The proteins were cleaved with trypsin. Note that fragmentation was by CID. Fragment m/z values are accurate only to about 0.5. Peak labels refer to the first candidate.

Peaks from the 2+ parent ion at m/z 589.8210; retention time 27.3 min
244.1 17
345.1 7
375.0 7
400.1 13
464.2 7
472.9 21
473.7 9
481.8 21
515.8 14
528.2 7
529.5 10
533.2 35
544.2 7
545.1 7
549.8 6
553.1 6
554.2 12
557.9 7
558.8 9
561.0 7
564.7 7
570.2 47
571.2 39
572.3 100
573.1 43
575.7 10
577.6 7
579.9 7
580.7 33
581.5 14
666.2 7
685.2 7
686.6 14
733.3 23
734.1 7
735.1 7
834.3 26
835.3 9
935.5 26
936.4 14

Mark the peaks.
* 244.1 = y2 +PK
* 400.1 = y3 +R
* 570.2 = y5 +GL
* 733.3 = y6 +Y
* 834.3 = y7 +T
* 481.8 = y8 2+ +Q
* 533.2 = y9 2+ +C
* 345.1 = b3 +ICQ
* 666.2 = b6 +TYG
* 935.5 = b8 +LR
* 580.7 = parent-H2O 2+
* 734.1 = y6 iso1
* 835.3 = y7 iso1
* 936.4 = b8 iso1

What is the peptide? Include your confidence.
* ICQTYGLRPK: 0.99

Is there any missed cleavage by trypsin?
There are none.

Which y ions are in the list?
y2, y3, y5, y6, y7, y8 and y9.